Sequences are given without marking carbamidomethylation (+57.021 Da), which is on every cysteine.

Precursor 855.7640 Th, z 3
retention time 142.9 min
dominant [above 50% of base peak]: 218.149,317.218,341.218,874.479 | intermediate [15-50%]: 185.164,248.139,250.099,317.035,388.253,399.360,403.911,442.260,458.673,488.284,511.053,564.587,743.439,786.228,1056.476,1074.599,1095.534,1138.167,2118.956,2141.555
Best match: VLQFMGTSTFSEYTVMNQIAVAK, 0.90
Modifications: none
Chemical formula: C115H181N27O35S2
Backbone bonds with an ion: 8 of 22
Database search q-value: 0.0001
Protein match: Alcohol dehydrogenase 1 (LOC115566466, A0A671WN04)
Location: 139-161
Species: Sparus aurata
Measured neutral mass: 2564.270 Da
Order not shown by the fragments: V1-Q3, M5-Y13, T14-V15, N17-I19, A22-K23
Matched peaks: {"a2": 185.164, "y2": 218.149, "y3": 317.218, "b3": 341.218, "y4": 388.253, "b4": 488.284, "y7": 743.439, "y8": 874.479, "y10": 1074.599}

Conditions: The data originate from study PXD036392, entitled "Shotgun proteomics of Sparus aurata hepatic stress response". The analysed material came from Sparus aurata. Label-free shotgun proteomics of gilthead seabream liver to characterise the hepatic stress response. Three separate trials (overcrowding, repeated net handling with air exposure, and hypoxia) each compared a control group with a challenged group in triplicate tanks, with two fish sampled per tank. Sample details: material: liver; trial: overcrowding; time: 54 days. Proteins were proteolysed with trypsin. Note that the instrument was Q Exactive.